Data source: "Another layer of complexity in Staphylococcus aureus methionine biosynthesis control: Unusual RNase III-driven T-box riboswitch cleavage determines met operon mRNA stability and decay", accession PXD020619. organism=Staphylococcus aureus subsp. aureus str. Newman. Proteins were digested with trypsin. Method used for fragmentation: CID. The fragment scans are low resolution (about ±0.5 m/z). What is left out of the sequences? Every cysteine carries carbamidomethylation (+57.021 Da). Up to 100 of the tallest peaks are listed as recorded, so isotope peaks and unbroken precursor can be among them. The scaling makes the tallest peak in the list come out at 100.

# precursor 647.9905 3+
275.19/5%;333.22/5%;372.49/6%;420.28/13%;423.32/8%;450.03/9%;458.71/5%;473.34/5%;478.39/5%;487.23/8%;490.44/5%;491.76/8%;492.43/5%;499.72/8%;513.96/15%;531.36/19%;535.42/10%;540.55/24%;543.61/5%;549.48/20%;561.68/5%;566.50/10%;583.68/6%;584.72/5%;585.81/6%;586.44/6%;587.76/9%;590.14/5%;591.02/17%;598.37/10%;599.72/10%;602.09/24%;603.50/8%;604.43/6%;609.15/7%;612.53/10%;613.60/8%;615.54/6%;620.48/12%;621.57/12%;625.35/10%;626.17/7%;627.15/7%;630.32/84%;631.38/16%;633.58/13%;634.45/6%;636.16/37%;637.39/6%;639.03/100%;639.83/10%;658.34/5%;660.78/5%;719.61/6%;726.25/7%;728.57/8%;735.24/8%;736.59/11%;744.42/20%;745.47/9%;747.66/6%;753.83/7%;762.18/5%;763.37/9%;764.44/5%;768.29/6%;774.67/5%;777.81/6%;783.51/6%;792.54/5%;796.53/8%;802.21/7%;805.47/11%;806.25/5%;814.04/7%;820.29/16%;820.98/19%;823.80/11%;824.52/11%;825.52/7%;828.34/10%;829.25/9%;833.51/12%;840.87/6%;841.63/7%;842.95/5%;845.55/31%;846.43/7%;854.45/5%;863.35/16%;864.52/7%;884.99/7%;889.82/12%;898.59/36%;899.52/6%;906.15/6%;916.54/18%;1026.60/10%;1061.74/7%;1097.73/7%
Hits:
1. DKSGVFTGAYATNPLSGEK, 99%
Modifications: none; Theoretical neutral mass: 1940.9480 Da; Error: +0.9 ppm; Share of listed intensity explained: 34%; Bonds covered: 10 of 18; From protein: Leucine--tRNA ligase (leuS, A6QHU1); Taxon: Staphylococcus aureus; Order taken from the database: D1-V5, F6-G8, P14-L15, G17-E18
Peak labels:
  333.22 y3
  420.28 y4
  487.23 b5
  513.96 b10++
  531.36 y10-H2O++
  540.55 y10++ or b11-H2O++
  549.48 b11++
  591.02 b12-H2O++
  630.32 y6
  631.38 y6 isotope
  744.42 y7
  745.47 y7 isotope
  792.54 b8
  805.47 b16++
  845.55 y8
  863.35 b9
  864.52 b9 isotope
  898.59 b18++
  916.54 y9
  1026.60 b10